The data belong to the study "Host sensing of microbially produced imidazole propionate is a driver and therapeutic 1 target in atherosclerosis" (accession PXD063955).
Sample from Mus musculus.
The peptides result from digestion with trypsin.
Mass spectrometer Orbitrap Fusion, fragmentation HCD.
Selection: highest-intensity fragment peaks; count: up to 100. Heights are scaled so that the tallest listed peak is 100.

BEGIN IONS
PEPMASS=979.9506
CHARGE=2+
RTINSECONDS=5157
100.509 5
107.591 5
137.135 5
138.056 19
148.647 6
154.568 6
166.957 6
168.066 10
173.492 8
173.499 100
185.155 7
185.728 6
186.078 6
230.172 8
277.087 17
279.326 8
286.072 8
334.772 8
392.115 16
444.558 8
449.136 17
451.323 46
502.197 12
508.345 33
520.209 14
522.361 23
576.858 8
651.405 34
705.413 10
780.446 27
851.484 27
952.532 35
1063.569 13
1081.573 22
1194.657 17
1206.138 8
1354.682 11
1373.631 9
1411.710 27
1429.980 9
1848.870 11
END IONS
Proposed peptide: M(+15.99)EDGVGC(+57.02)LETAEEAK(+304.21) (99%)
Modified residues: oxidation on M1, carbamidomethylation on C7 and a TMTpro tag on K15 | Precursor mass error: -3.4 ppm | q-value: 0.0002 | Protein: Myosin-9 (Myh9, Q8VDD5) | Protein positions: 1373-1387 | Protein's organism: Mus musculus | Neutral mass: 1957.887 Da | Stretches of unproven order: M1-E2
Assigned peaks:
451.323,y1
952.532,y6
651.405,y3
851.484,y5
780.446,y4
1411.710,y10
522.361,y2
1081.573,y7
1194.657,y8
449.136,b4
277.087,b2
392.115,b3
1063.569,y7-H2O
1354.682,y9